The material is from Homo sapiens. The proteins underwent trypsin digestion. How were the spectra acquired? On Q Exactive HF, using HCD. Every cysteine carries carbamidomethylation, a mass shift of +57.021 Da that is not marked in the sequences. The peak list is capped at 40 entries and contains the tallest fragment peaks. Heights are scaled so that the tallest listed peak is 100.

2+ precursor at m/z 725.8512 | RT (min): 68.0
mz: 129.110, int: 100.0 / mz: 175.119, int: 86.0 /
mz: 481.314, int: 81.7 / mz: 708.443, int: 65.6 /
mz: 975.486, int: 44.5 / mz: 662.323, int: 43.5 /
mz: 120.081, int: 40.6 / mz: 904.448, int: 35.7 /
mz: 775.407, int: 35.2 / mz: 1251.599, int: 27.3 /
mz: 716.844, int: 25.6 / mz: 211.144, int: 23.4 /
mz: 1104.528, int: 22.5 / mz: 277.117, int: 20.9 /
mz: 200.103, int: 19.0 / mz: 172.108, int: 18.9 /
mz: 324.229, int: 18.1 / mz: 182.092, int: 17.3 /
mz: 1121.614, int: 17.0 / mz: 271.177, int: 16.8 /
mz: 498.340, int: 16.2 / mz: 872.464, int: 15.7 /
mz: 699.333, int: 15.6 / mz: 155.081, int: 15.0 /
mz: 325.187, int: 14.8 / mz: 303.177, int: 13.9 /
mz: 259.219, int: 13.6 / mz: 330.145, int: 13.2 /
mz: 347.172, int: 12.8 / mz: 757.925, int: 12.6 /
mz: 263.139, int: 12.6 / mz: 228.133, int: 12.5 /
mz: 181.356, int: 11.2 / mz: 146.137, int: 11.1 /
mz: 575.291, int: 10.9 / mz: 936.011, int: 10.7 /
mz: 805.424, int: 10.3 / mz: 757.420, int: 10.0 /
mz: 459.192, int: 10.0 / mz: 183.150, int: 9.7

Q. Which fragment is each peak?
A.
m/z 175.12: y1
m/z 975.49: y9
m/z 662.32: y6
m/z 120.08: imm. F
m/z 904.45: y8
m/z 775.41: y7
m/z 1251.60: y11
m/z 716.84: precursor-H2O^2+
m/z 1104.53: y10
m/z 277.12: int FE
m/z 200.10: b2
m/z 172.11: a2
m/z 182.09: b2-H2O
m/z 330.15: b3-NH3
m/z 347.17: b3
m/z 575.29: y5
m/z 459.19: b4-NH3

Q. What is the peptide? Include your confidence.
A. QAFEAELSANQSR [0.99]